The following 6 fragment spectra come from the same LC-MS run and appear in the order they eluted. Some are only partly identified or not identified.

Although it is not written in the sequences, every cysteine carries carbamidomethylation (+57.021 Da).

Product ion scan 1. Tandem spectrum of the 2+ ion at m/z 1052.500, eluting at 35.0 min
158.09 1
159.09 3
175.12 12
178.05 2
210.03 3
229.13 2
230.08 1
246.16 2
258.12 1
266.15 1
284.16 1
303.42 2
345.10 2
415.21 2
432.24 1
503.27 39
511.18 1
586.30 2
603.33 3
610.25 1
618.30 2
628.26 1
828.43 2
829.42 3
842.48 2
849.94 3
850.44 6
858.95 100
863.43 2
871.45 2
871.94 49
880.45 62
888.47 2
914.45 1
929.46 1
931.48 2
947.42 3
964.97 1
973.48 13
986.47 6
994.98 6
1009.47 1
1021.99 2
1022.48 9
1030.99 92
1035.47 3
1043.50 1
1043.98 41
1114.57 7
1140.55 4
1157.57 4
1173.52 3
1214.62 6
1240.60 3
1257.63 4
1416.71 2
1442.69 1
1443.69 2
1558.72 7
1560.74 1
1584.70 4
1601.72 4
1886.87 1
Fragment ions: y1 +R (175.12) | y2 +A (246.16) | y3 +W (432.24) | y4 +A (503.27) | y5 +D (618.30) | y8 +AAK(carb) (931.48) | y10 +PE (1157.57) | y15++ (880.45) | y17++ +ND (994.98) | b2 +DN (230.08) | b3 +D (345.10) | b6 +PSV (628.26) | b8 +YR (947.42) | b10 +PE (1173.52) | b14 (1601.72) | y1-NH3 (158.09) | y2-NH3 (229.13) | y3-NH3 (415.21) | y8-NH3 (914.45) | y10-NH3 (1140.55) | y15-H2O++ (871.45) | y15-NH3++ (871.94) | y16-NH3++ (929.46) | y17-NH3++ (986.47) | b5-H2O (511.18) | b6-H2O (610.25) | b14-NH3 (1584.70) | precursor-H2O++ (1043.50) | precursor-NH3++ (1043.98) | int AW (258.12) | int PSV-H2O (266.15) | int PSV (284.16) | int PSVYR (603.33) | imm W (159.09)
Call: DNDPSVYRPEAAK(carb)DAWAR
Chance of being right: 85%

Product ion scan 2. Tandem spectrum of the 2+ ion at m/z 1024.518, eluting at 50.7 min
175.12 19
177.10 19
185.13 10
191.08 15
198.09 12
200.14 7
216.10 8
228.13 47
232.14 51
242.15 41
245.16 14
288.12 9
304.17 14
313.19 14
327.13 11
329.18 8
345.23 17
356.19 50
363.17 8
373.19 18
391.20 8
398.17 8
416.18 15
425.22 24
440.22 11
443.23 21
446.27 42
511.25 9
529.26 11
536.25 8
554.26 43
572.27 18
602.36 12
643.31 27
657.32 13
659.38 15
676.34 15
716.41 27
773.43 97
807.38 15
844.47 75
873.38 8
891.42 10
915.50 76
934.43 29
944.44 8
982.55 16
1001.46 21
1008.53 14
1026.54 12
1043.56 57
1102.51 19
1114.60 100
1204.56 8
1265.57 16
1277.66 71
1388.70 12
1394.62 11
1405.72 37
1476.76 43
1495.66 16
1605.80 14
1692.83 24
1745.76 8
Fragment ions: y1 +R (175.12) | y2 +G (232.14) | y3 +L (345.23) | y4 +T (446.27) | y6 +GV (602.36) | y7 +G (659.38) | y8 +G (716.41) | y9 +G (773.43) | y10 +A (844.47) | y11 +A (915.50) | y12 +Q (1043.56) | y13 +A (1114.60) | y14 +Y (1277.66) | y15 +Q (1405.72) | y16 +A (1476.76) | y17 +E (1605.80) | y18 +S (1692.83) | b2 +(carb)-AL (228.13) | b3 +Q (356.19) | b4 +S (443.23) | b5 +E (572.27) | b6 +A (643.31) | b8 +QY (934.43) | b11 +AQA (1204.56) | y12-NH3 (1026.54) | y15-NH3 (1388.70) | b4-H2O (425.22) | b5-H2O (554.26) | a2 (200.14) | int QS-H2O (198.09) | int QS (216.10) | int LQ (242.15) | int SEA (288.12) | int LQS (329.18) | int AQY (363.17) | int QSEA (416.18)
Call: (carb)-ALQSEAQYAQAAGGGGVTLGR
Chance of being right: 80%

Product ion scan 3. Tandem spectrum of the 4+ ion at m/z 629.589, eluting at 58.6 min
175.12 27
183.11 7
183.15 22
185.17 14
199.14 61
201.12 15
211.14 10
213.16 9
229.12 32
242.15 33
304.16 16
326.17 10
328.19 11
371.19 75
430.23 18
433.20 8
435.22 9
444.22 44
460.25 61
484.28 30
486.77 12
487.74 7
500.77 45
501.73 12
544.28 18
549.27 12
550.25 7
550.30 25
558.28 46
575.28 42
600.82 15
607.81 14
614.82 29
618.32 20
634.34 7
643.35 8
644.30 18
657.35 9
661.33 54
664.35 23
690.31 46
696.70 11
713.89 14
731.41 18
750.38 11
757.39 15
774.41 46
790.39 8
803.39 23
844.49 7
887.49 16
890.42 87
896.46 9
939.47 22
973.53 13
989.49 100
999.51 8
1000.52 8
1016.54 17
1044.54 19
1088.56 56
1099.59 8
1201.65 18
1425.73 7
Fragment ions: y1 +R (175.12) | y2 +E (304.16) | y4 +GV (460.25) | y5 +D (575.28) | y6 +D (690.31) | y7 +L (803.39) | y8 +S (890.42) | y9 +V (989.49) | y10 +V (1088.56) | y11 +L (1201.65) | y13 +SH (1425.73) | y17++ (939.47) | y19++ +PI (1044.54) | y19+++ (696.70) | b2 +VV (199.14) | b12++ (657.35) | b13++ +L (713.89) | int IS-H2O (183.11) | int PI-CO (183.15) | int VL-CO (185.17) | int IS (201.12) | int PI (211.14) | int VL (213.16) | int LD (229.12) | int LDP (326.17) | int VLD (328.19)
Call: VVLDPISHDISHLVVSLDDGVER via the M+1 peak
Chance of being right: 99%

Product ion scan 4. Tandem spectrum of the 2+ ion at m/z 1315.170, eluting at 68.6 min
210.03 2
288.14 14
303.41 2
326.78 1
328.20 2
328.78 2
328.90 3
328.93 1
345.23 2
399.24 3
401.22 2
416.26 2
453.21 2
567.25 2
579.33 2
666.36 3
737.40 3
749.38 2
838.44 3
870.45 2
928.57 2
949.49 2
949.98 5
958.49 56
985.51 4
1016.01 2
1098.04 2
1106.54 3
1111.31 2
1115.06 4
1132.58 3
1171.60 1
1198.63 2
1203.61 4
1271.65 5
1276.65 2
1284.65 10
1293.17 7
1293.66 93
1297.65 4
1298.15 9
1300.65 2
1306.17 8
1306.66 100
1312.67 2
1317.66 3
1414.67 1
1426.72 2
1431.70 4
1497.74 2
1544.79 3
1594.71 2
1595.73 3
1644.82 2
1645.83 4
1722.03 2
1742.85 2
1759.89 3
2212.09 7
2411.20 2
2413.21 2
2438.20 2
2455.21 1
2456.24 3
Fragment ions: y3 +GLR (345.23) | y4 +A (416.26) | y5 +Y (579.33) | y6 +S (666.36) | y7 +A (737.40) | y8 +T (838.44) | y9 +F (985.51) | y10 +F (1132.58) | y11 +A (1203.61) | y12 +N (1317.66) | y13 +N (1431.70) | y14 +L (1544.79) | y15 +T (1645.83) | y16 +N (1759.89) | y17++ +R (958.49) | y18++ +D (1016.01) | y20++ +PT (1115.06) | y21++ +L (1171.60) | b2 +(carb)-ML (288.14) | b3 +L (401.22) | b7 (870.45) | b10 +NTL (1198.63) | b11 +N (1312.67) | b12 +N (1426.72) | b13 +A (1497.74) | b13++ (749.38) | b14 +F (1644.82) | b22 (2455.21) | y3-NH3 (328.20) | y4-NH3 (399.24) | y13-NH3 (1414.67) | y16-NH3 (1742.85) | y17-H2O++ (949.49) | y17-NH3++ (949.98) | y20-NH3 (2212.09) | y20-NH3++ (1106.54) | b22-NH3 (2438.20) | precursor-H2O++ (1306.17) | precursor-NH3++ (1306.66)
Call: (carb)-MLLPTDRNTLNNAFFTASYAGLR
Chance of being right: 80%

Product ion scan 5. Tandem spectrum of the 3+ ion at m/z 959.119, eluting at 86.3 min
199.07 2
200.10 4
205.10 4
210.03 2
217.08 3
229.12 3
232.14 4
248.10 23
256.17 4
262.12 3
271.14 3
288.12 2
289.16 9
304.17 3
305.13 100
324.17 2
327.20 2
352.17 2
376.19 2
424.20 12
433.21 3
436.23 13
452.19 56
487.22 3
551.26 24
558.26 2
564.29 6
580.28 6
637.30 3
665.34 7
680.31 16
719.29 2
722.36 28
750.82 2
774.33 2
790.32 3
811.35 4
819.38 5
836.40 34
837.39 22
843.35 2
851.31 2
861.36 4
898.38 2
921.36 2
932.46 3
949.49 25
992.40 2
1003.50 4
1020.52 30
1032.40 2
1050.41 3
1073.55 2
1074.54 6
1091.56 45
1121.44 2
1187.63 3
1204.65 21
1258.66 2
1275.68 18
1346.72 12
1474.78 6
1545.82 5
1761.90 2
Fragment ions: y2 +GR (232.14) | y3 +G (289.16) | y4 +F (436.23) | y5 +Q (564.29) | y6 +T (665.34) | y7 +G (722.36) | y8 +N (836.40) | y9 +L (949.49) | y10 +A (1020.52) | y11 +A (1091.56) | y12 +I (1204.65) | y13 +A (1275.68) | y14 +A (1346.72) | y15 +Q (1474.78) | y16 +A (1545.82) | y18 +SE (1761.90) | b2 +(carb)-GF (248.10) | b3 +G (305.13) | b4 +F (452.19) | b5 +V (551.26) | b6 +E (680.31) | b7 +M (811.35) | b8 +S (898.38) | y8-NH3 (819.38) | y9-NH3 (932.46) | y10-NH3 (1003.50) | y11-H2O (1073.55) | y11-NH3 (1074.54) | y12-NH3 (1187.63) | y13-NH3 (1258.66) | a4 (424.20) | int SE-H2O (199.07) | int AQ (200.10) | int FG (205.10) | int SE (217.08) | int VE (229.12) | int AAI (256.17) | int FGG (262.12) | int AQA (271.14) | int SEA (288.12) | int GFV (304.17) | int AAIA (327.20) | int FGF (352.17) | int FVE (376.19) | int GFVE (433.21)
Call: (carb)-GFGFVEMSSESEAQAAIAALNGTQFGGR
Chance of being right: 90%

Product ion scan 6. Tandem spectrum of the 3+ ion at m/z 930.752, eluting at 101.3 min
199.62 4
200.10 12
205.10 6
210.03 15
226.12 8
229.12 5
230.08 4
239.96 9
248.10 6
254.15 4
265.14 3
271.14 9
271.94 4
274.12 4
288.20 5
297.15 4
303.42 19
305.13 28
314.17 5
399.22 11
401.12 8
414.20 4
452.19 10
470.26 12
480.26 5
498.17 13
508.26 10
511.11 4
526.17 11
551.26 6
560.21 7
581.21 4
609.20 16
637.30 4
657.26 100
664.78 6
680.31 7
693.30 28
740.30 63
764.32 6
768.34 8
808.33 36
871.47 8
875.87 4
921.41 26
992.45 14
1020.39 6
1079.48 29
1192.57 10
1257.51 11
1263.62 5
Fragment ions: y7 (693.30) | y8 +N(deam) (808.33) | y9 +L (921.41) | y10 +A (992.45) | y11 +S (1079.48) | y12 +I (1192.57) | b2 +GF (205.10) | b5 +GFV (508.26) | b6 +E (637.30) | b7 +M (768.34) | b12 (1257.51) | a5 (480.26) | int AQA (271.14)
Call: GFGFVEMSSDAEAQAAISALN(deam)GSEMGGR
Chance of being right: 90%

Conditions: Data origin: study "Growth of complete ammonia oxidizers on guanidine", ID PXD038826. Taxon: Candidatus Nitrospira inopinata. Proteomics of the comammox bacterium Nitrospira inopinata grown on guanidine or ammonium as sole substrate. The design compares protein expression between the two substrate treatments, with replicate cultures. Proteolysis was carried out with trypsin. How were the spectra acquired? On Q Exactive HF, using HCD.